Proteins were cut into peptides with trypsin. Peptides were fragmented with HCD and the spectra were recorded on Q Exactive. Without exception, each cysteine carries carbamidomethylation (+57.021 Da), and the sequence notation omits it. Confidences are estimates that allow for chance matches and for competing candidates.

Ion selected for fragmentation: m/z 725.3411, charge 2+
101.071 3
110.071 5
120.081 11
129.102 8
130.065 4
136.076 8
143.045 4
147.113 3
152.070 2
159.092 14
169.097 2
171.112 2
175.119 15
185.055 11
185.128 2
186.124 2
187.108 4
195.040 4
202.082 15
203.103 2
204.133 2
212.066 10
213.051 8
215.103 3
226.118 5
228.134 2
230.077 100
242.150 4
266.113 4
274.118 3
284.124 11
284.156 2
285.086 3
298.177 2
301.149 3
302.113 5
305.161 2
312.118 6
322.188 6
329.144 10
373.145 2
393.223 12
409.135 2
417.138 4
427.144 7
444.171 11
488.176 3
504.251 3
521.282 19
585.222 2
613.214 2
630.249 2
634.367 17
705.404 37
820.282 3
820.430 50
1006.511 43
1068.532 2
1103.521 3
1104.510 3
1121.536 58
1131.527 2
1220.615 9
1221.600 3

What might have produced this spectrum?
DNVDWDAIQAFR [0.99]

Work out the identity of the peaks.
101.071 → imm. Q
120.081 → imm. F
159.092 → imm. W
175.119 → y1
185.128 → internal AI
187.108 → internal VD-CO
202.082 → a2
212.066 → b2-H2O
213.051 → b2-NH3
215.103 → internal VD
230.077 → b2
242.150 → internal IQ
274.118 → internal DW-CO
301.149 → a3
302.113 → internal DW
305.161 → y2-NH3
312.118 → b3-NH3
322.188 → y2
329.144 → b3
393.223 → y3
417.138 → internal DWD
427.144 → b4-NH3
444.171 → b4
488.176 → internal DWDA
504.251 → y4-NH3
521.282 → y4
630.249 → b5
634.367 → y5
705.404 → y6
820.430 → y7
1006.511 → y8
1103.521 → y9-H2O
1104.510 → y9-NH3
1121.536 → y9
1220.615 → y10

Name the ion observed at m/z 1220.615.
That peak, m/z 1220.615, is y10: the last 10 residues (VDWDAIQAFR), charge 1+.

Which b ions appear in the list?
b2, b3, b4 and b5.

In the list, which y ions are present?
y1, y2, y3, y4, y5, y6, y7, y8, y9 and y10.